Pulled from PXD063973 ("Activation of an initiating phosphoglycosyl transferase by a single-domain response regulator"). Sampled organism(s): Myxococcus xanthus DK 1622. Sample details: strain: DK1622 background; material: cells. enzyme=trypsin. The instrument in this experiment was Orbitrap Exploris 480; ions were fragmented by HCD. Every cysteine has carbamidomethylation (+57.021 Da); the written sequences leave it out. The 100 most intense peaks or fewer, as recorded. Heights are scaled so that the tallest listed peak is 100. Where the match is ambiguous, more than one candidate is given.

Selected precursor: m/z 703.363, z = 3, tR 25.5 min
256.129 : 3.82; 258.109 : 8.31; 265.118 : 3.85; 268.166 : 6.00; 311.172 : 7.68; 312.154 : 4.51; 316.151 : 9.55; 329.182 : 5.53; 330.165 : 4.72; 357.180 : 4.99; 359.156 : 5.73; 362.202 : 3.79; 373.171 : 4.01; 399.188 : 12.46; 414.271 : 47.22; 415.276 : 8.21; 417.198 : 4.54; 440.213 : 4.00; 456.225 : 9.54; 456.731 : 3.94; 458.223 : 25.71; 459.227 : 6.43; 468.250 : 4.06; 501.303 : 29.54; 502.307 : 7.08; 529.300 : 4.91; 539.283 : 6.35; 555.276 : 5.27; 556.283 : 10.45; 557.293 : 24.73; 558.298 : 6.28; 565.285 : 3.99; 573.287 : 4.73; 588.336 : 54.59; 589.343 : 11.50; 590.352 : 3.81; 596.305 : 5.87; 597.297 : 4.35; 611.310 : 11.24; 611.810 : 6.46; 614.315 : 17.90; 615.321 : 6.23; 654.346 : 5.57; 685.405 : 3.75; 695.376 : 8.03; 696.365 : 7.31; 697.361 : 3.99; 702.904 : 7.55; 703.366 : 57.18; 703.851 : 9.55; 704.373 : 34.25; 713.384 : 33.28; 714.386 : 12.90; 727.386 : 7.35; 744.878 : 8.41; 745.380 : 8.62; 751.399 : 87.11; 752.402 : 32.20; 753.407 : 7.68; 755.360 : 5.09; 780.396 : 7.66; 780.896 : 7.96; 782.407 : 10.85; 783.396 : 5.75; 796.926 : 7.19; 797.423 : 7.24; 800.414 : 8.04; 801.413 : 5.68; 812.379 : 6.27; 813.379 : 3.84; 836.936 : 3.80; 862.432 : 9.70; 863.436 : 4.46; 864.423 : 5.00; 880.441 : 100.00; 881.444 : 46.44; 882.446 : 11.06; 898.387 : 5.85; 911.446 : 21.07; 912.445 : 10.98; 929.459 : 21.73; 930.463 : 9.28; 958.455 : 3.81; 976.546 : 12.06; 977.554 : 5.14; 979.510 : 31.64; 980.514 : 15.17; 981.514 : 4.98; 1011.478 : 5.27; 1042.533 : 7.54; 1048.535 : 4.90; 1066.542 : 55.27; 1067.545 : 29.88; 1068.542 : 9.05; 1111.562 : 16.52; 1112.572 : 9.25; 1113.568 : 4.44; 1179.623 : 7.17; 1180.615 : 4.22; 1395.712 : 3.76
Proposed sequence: VTQEVGVSEISVEYSSPAVK
Estimated confidence: 99%
Modified residues: none; Chemical formula: C92H150N22O34; Theoretical neutral mass: 2107.0685 Da; Bond coverage: 14 of 19
Annotated peaks:
| m/z | ion |
|---|---|
| 256.13 | int SPA |
| 258.11 | int QE |
| 268.17 | int PAV |
| 311.17 | b3-H2O |
| 312.15 | b3-NH3 |
| 316.15 | int VSE |
| 329.18 | b3 |
| 330.17 | int SEI |
| 357.18 | int QEV |
| 359.16 | int TQE |
| 373.17 | int GVSE |
| 414.27 | y4 |
| 415.28 | y4 iso1 |
| 417.20 | int SEIS |
| 440.21 | b4-H2O |
| 458.22 | b4 |
| 459.23 | b4 iso1 |
| 501.30 | y5 |
| 502.31 | y5 iso1 |
| 529.30 | a5 |
| 539.28 | b5-H2O |
| 557.29 | b5 |
| 558.30 | b5 iso1 |
| 588.34 | y6 |
| 589.34 | y6 iso1 |
| 590.35 | y6 iso2 |
| 596.31 | b6-H2O |
| 614.32 | b6 |
| 615.32 | b6 iso1 |
| 695.38 | b7-H2O |
| 703.37 | p+++ |
| 713.38 | b7 |
| 714.39 | b7 iso1 |
| 751.40 | y7 |
| 752.40 | y7 iso1 |
| 753.41 | y7 iso2 |
| 782.41 | b8-H2O |
| 783.40 | b8-NH3 |
| 800.41 | b8 |
| 801.41 | b8 iso1 |
| 862.43 | y8-H2O |
| 863.44 | y8-H2O iso1 |
| 880.44 | y8 |
| 881.44 | y8 iso1 |
| 882.45 | y8 iso2 |
| 911.45 | b9-H2O |
| 912.45 | b9-H2O iso1 |
| 929.46 | b9 |
| 930.46 | b9 iso1 |
| 979.51 | y9 |
| 980.51 | y9 iso1 |
| 981.51 | y9 iso2 |
| 1042.53 | b10 |
| 1048.54 | y10-H2O |
| 1066.54 | y10 |
| 1067.55 | y10 iso1 |
| 1068.54 | y10 iso2 |
| 1111.56 | b11-H2O |
| 1112.57 | b11-H2O iso1 |
| 1113.57 | b11-H2O iso2 |
| 1179.62 | y11 |
| 1395.71 | y13 |